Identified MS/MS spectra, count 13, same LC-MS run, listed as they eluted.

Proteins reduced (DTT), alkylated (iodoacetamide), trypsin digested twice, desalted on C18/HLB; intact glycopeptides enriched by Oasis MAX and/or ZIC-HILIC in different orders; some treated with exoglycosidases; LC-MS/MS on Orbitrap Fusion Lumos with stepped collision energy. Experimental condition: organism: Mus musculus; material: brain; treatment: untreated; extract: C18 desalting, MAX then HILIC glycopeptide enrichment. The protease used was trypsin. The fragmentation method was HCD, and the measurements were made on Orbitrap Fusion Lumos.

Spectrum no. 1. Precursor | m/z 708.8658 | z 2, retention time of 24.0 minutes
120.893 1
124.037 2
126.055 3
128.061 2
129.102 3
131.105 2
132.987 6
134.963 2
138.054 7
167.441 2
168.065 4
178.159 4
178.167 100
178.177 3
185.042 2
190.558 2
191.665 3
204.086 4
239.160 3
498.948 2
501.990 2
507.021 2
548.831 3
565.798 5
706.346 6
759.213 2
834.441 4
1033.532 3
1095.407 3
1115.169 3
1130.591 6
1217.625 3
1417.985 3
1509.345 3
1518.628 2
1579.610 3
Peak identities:
y11	1130.591
y7	706.346
y11²⁺	565.798
y8	834.441
y12	1217.625
y10	1033.532
Ranked matches:
- GAASPAQKGTSNATR 0.90

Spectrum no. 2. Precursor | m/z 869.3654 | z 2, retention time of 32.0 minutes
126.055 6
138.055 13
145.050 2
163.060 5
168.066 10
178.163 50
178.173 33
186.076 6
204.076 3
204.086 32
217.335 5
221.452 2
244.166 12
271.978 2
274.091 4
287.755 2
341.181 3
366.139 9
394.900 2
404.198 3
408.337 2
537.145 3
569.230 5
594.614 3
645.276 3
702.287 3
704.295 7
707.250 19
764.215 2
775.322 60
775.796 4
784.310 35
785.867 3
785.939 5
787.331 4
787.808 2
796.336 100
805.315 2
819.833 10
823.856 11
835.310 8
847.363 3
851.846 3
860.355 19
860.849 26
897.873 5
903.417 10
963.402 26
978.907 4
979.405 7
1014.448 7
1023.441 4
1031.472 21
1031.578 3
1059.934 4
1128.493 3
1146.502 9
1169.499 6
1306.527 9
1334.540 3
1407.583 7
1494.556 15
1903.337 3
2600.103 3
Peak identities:
y6	775.322
y12²⁺	784.310
b8	963.402
precursor-NH3²⁺	860.849
y8	1031.472
precursor-H2O²⁺	860.355
b6	707.250
b12	1494.556
y2	244.166
y7	903.417
y13²⁺	819.833
y9	1146.502
y10	1306.527
b7	835.310
y8-NH3	1014.448
y11	1407.583
y11²⁺	704.295
y12-NH3²⁺	775.796
internal-C(cam)TC(cam)D	537.145
b11	1334.540
y3	404.198
y9-H2O	1128.493
Ranked matches:
- VAC(cam)TC(cam)DQKPC(cam)NC(cam)PK 0.99

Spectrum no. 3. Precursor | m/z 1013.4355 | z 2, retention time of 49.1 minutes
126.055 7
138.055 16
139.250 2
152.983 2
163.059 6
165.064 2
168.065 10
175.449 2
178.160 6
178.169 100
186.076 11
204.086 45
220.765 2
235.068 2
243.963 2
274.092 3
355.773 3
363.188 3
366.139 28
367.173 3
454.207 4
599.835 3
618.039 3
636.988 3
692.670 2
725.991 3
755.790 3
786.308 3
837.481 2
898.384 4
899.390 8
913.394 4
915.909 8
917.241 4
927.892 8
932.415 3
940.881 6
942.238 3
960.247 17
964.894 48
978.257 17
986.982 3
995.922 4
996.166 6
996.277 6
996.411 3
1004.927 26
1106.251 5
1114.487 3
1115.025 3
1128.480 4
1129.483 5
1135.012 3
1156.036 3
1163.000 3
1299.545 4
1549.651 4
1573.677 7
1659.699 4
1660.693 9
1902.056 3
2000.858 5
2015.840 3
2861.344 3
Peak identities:
precursor-NH3²⁺	1004.927
y10 isotope	1129.483
y8	913.394
y16	1659.699
b5	454.207
b10	898.384
y10	1128.480
y3	363.188
b4	367.173
Ranked matches:
- ATGHSGGGC(cam)ISQGQSYDTDK 0.90

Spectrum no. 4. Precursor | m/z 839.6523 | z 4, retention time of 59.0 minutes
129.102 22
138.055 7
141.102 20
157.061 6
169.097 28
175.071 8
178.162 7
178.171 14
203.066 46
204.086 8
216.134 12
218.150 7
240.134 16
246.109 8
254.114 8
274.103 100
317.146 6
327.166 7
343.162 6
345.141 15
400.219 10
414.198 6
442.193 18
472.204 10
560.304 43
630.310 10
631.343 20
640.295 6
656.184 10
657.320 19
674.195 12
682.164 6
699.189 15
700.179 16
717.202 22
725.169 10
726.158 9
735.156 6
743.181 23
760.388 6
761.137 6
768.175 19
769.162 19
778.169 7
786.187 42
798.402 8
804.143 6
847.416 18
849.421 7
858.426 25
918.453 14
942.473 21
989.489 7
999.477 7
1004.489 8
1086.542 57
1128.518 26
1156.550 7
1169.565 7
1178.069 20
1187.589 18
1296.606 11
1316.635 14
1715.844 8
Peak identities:
b3	274.103
y12	1086.542
b2	203.066
y6	560.304
internal-AP	169.097
y18²⁺	858.426
y1-H2O	129.102
y20²⁺	942.473
internal-AP-CO	141.102
y7	631.343
y25²⁺	1178.069
b5	442.193
y13	1187.589
y9	847.416
internal-AAP	240.134
b4	345.141
y10	918.453
y14	1316.635
internal-SK	216.134
internal-SKPS	400.219
internal-PSSAE	472.204
internal-PSSKET	630.310
y18	1715.844
a2	175.071
y32³⁺	1004.489
a3	246.109
y18-H2O²⁺	849.421
internal-PAAS	327.166
y2	218.150
y11	989.489
y8	760.388
a4	317.146
a5	414.198
internal-PSSA	343.162
Ranked matches:
- SDAAPAASDSKPSSAEPAPSSKETPAASEAPSSAAK 0.90

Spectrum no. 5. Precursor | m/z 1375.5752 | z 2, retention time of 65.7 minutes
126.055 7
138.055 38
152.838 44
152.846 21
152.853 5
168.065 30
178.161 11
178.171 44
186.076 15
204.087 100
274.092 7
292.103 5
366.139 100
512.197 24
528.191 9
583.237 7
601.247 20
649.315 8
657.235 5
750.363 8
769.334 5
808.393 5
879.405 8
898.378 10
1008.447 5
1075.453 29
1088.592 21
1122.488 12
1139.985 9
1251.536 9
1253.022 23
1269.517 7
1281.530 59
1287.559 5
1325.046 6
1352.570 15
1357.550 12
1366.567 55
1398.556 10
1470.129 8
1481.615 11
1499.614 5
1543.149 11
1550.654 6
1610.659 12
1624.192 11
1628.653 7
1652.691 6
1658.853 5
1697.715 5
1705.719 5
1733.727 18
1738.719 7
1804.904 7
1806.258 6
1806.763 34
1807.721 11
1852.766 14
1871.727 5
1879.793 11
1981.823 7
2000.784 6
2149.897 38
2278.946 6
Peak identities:
y23²⁺	1281.530
precursor-H2O²⁺	1366.567
y19	2149.897
y19²⁺	1075.453
y22²⁺	1253.022
b6	601.247
y12	1352.570
y16	1852.766
y10	1122.488
y14	1610.659
y13	1481.615
b9	898.378
b13	1398.556
y20²⁺	1139.985
y11	1251.536
y6	649.315
y7	750.363
y8	879.405
b6-H2O	583.237
y15	1738.719
b15	1628.653
b12	1269.517
y17	1981.823
y20	2278.946
b18	2000.784
y24²⁺	1325.046
b14	1499.614
b17	1871.727
b8	769.334
y9	1008.447
Ranked matches:
- TSGPEEPAENQEETENEETSTNEAK 0.99

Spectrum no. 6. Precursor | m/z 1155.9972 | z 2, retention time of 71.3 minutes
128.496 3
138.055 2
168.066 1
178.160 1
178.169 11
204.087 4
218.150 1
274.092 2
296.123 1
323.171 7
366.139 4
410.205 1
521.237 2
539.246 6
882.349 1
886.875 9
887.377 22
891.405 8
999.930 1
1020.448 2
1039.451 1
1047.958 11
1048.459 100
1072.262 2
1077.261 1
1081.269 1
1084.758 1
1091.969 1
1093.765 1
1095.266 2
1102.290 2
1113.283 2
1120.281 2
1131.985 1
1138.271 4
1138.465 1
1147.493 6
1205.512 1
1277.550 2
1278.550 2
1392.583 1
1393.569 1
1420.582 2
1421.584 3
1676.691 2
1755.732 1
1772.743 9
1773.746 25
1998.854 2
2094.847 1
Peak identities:
y21²⁺	1047.958
y18	1772.743
y18²⁺	886.875
y9	891.405
internal-PPQ	323.171
b5	539.246
y13 isotope	1278.550
b14	1420.582
b5-H2O	521.237
y10	1020.448
y13	1277.550
y21-NH3²⁺	1039.451
internal-SPPQ	410.205
y2	218.150
y14	1392.583
y18-NH3	1755.732
b3-H2O	296.123
Ranked matches:
- ESPPQPPADDGAEEPGSETSDAK 0.90

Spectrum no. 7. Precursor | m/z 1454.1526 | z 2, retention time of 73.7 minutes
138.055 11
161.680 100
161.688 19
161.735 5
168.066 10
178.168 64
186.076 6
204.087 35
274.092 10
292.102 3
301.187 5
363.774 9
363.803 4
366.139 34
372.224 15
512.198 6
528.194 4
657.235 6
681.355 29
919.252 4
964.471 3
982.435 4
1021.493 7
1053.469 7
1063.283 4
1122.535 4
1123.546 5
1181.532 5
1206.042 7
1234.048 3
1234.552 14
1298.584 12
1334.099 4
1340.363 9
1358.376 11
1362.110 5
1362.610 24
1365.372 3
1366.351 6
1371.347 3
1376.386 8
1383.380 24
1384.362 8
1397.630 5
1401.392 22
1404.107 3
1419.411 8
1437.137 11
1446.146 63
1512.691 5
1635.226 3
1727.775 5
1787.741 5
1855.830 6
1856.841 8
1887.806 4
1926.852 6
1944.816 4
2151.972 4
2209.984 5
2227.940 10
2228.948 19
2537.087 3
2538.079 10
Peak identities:
y7	681.355
y4	372.224
b15	1053.469
y11	1021.493
b17	1181.532
y3	301.187
y12 isotope	1123.546
y12	1122.535
b14	982.435
y10	964.471
Ranked matches:
- GQGAGAGGGSGPGAAGAGSAGC(cam)TATGGPEPPDAGPK 0.90

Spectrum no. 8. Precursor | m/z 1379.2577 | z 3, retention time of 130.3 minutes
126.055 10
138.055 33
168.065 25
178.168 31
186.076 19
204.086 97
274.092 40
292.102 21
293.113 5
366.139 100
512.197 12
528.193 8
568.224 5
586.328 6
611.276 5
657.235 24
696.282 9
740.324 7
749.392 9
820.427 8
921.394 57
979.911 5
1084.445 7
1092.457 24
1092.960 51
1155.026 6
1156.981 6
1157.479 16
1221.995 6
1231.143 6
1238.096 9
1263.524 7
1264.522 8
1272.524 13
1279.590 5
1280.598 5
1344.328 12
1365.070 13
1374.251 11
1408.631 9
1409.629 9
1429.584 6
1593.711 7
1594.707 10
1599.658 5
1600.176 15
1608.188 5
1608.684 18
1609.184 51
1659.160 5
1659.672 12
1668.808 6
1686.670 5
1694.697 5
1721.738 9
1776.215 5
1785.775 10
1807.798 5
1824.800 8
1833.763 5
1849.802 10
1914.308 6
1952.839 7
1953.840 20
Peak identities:
y7	921.394
b28²⁺ 2nd isotope	1609.184
y18²⁺ isotope	1092.960
y18²⁺	1092.457
b28²⁺ isotope	1608.684
y19²⁺ isotope	1157.479
b14 isotope	1594.707
b12 isotope	1409.629
y5	696.282
b12	1408.631
b6	749.392
b7	820.427
b17	1952.839
y21-NH3²⁺	1263.524
b14	1593.711
y11	1429.584
y19²⁺	1156.981
b5	586.328
y4	568.224
b28²⁺	1608.188
b28-NH3²⁺	1599.658
y2-H2O	293.113
b11 isotope	1280.598
b11	1279.590
Ranked matches:
- LMEVLYASDEQEGQTEEPEAEEQAHDQQPQQQEEY 0.90

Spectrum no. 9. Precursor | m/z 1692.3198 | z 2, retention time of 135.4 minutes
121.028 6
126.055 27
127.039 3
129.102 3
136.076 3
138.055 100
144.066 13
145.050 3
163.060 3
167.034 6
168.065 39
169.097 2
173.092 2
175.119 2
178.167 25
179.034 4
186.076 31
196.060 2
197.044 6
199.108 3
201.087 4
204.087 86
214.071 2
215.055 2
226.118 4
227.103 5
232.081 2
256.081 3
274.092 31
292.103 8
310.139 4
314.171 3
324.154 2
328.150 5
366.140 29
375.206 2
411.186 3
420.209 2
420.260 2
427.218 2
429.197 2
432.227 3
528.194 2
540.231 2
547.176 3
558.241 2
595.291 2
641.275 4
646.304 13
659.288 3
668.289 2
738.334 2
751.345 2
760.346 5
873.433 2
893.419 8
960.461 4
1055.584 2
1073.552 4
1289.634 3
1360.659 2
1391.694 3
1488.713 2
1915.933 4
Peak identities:
y6	646.304
y7	760.346
b2	201.087
y9	960.461
y10	1073.552
y1-H2O	129.102
b3	314.171
y12	1289.634
y8	873.433
a2	173.092
y13	1360.659
y4	420.209
y14	1488.713
Ranked matches:
- AELAPETTETPVETPETVQATDLSLNPEEGSK 0.90

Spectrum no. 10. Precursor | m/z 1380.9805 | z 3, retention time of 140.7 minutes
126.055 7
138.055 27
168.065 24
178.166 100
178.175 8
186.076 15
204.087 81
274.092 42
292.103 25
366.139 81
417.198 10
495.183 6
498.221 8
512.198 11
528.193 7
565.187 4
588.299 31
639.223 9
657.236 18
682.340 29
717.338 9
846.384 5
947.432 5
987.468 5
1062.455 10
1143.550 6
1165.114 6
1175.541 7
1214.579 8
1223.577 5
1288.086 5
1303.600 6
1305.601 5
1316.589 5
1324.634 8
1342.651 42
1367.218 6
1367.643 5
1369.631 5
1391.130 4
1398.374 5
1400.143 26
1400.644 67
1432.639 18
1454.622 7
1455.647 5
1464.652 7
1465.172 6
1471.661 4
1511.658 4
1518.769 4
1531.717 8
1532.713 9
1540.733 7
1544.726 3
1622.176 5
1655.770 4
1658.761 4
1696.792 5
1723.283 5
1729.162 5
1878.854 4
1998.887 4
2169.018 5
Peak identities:
y26²⁺ isotope	1400.644
b13	1342.651
y5	588.299
y26²⁺	1400.143
y12	1432.639
y9	1062.455
y6	717.338
y13 isotope	1532.713
b13-H2O	1324.634
b12	1214.579
y13	1531.717
y10	1175.541
y11	1303.600
b11	1143.550
y18²⁺	987.468
y27-NH3²⁺	1455.647
b16	1696.792
y7	846.384
y8	947.432
y26-H2O²⁺	1391.130
Ranked matches:
- VVTSPDVQTSEAQPQEGEDGLGSANLVEQLDTEEPEQSK 0.90

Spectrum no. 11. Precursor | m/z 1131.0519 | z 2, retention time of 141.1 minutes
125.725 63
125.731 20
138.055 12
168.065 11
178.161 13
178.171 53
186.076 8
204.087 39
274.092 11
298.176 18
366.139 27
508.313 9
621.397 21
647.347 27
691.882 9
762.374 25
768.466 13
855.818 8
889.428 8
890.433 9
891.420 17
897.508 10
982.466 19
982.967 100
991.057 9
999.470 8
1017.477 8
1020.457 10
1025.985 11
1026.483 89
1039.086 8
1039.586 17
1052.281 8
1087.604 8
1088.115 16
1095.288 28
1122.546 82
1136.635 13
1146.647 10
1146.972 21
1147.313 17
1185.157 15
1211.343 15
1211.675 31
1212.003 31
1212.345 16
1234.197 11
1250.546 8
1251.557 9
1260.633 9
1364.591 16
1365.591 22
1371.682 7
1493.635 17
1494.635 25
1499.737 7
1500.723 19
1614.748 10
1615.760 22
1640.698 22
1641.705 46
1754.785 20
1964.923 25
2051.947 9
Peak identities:
precursor-NH3²⁺	1122.546
y5	647.347
y6	762.374
b15	1614.748
y7	890.433
b8	889.428
b14	1499.737
b13	1371.682
Ranked matches:
- SKMQASQQRPAASQDEKQSR 0.90

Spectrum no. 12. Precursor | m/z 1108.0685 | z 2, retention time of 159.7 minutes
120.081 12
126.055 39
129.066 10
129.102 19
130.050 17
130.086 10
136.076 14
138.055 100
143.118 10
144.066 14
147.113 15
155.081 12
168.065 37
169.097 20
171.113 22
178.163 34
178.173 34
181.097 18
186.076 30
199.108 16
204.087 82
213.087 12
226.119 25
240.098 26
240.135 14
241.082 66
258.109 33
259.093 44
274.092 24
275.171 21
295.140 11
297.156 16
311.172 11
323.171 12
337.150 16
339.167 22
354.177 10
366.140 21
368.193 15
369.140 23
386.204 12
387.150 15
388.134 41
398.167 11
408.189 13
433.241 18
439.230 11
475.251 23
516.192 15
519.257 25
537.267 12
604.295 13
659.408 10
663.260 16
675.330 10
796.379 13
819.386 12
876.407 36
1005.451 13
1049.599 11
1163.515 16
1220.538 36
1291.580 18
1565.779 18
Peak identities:
b5-H2O	519.257
b3	339.167
y1-H2O	129.102
y14	1565.779
y4	433.241
y1	147.113
F immonium	120.081
b5	537.267
y9	1049.599
a3	311.172
y6	659.408
y1-NH3	130.086
Ranked matches:
- (pyro)-QINPTLGSQEDFKDLLQSAK 0.90

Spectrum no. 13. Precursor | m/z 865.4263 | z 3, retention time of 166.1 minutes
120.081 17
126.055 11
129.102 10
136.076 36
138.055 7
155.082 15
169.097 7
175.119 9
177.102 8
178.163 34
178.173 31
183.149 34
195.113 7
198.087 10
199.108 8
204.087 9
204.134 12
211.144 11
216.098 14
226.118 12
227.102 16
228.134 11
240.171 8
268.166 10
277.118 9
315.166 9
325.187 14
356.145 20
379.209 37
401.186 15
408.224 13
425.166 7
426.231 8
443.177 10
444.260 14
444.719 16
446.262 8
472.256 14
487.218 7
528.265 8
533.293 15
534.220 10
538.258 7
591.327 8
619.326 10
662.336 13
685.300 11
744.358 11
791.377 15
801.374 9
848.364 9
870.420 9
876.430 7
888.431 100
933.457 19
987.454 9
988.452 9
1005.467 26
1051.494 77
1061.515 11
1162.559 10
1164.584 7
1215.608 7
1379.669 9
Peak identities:
y8	888.431
y9	1051.494
Y immonium	136.076
internal-PI-CO	183.149
b9	1005.467
internal-PEE	356.145
F immonium	120.081
internal-PE	227.102
y8²⁺	444.719
y5	533.293
internal-GP	155.082
y7	791.377
internal-NT	216.098
internal-PIN	325.187
b5	472.256
a5	444.260
y6	662.336
internal-QP	226.118
y2	204.134
internal-PI	211.144
internal-PIFEEQ	744.358
internal-PEESLE	685.300
internal-IN	228.134
internal-NT-H2O	198.087
internal-PEES	443.177
y1-H2O	129.102
internal-GPI	268.166
internal-FEEQ	534.220
b6	619.326
y8-H2O	870.420
b9-H2O isotope	988.452
b9-H2O	987.454
y12	1379.669
y3-H2O	315.166
internal-FE	277.118
internal-PE-CO	199.108
a2	177.102
a6	591.327
y4	446.262
b11	1215.608
y10	1164.584
Ranked matches:
- GFGPIFEEQPINTIYPEESLEGK 0.99